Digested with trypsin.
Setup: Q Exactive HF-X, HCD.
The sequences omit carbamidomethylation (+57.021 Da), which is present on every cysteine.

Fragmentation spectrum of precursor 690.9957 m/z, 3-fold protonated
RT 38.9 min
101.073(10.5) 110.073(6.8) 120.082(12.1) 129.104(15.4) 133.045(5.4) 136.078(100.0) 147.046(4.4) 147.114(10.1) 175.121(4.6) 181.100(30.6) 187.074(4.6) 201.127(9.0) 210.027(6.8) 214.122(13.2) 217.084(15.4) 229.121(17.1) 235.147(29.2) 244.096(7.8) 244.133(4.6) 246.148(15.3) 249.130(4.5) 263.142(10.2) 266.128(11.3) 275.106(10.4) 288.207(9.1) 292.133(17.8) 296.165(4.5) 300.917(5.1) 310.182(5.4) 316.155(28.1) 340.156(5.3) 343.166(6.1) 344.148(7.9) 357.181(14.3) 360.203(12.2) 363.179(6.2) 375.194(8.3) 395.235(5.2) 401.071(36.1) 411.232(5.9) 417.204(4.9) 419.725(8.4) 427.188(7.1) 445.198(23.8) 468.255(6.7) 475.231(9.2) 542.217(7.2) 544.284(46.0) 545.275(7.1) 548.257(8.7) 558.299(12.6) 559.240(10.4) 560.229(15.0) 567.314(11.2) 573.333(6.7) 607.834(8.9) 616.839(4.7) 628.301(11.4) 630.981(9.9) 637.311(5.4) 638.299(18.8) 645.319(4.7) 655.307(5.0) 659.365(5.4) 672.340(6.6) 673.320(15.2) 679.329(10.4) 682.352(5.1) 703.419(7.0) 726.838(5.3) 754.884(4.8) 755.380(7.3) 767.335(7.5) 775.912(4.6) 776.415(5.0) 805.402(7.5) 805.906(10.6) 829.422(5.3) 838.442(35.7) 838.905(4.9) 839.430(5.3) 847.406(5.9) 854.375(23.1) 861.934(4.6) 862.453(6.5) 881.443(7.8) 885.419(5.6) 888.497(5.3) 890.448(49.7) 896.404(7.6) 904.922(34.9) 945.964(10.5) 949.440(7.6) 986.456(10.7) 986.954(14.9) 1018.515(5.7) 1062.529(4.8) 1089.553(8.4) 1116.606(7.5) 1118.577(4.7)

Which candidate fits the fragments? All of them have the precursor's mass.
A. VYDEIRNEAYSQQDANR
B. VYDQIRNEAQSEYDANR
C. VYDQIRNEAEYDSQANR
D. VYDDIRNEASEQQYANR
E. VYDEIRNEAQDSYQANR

VYDQIRNEAQSEYDANR, candidate B. b and y ion matches: 8 for A, 14 for B, 11 for C, 6 for D and 8 for E.

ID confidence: 99%
Peak identities: 101.073 (imm Q), 136.078 (imm Y), 175.121 (y1), 235.147 (a2), 263.142 (b2), 357.181 (int. DQI), 360.203 (y3), 475.231 (y4), 545.275 (b9(2+)), 638.299 (y5), 726.838 (y12(2+)), 767.335 (y6), 838.905 (y14-NH3(2+)), 847.406 (y14(2+)), 854.375 (y7), 896.404 (y15-NH3(2+)), 904.922 (y15(2+)), 986.456 (y16(2+)), 986.954 (y16(2+) isotope), 1018.515 (b8), 1089.553 (b9)